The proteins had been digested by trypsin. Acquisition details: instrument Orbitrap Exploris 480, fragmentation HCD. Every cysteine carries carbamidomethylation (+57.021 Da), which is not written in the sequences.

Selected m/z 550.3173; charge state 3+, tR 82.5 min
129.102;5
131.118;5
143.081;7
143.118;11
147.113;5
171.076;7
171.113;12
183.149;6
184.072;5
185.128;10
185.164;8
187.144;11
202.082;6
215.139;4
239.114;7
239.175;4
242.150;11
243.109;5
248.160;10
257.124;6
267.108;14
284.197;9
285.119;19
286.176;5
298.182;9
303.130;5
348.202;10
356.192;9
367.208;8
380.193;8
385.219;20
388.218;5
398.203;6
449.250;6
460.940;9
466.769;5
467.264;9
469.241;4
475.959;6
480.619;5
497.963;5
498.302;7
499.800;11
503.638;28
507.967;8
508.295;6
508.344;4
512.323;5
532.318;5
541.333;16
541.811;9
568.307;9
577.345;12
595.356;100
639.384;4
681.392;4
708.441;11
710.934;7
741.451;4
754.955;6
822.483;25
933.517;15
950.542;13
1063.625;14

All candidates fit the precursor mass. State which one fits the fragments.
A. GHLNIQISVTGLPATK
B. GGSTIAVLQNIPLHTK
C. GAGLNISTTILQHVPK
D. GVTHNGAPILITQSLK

Selected: B, GGSTIAVLQNIPLHTK. For the b and y ions, the match counts are 2 for A, 13 for B, 1 for C and 1 for D.

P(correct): 0.99
Peak identities: 129.102 [y1-H2O] | 143.118 [int AV-CO] | 147.113 [y1] | 171.113 [int AV] | 184.072 [b3-H2O] | 185.128 [int IA] | 187.144 [int TI-CO] | 202.082 [b3] | 215.139 [int TI] | 239.114 [int HT] | 242.150 [int LQ] | 243.109 [int QN] | 248.160 [y2] | 284.197 [int IAV] | 285.119 [b4-H2O] | 286.176 [int TIA] | 298.182 [y5^2] | 303.130 [b4] | 348.202 [int PLH] | 356.192 [int LQN] | 367.208 [y3-H2O] | 385.219 [y3] | 398.203 [b5-H2O] | 449.250 [int PLHT] | 466.769 [y8-H2O^2] | 467.264 [y8-NH3^2] | 469.241 [b6-H2O] | 498.302 [y4] | 532.318 [y9^2] | 568.307 [b7-H2O] | 577.345 [y5-H2O] | 595.356 [y5] | 681.392 [b8-H2O] | 708.441 [y6] | 822.483 [y7] | 933.517 [y8-NH3] | 950.542 [y8] | 1063.625 [y9]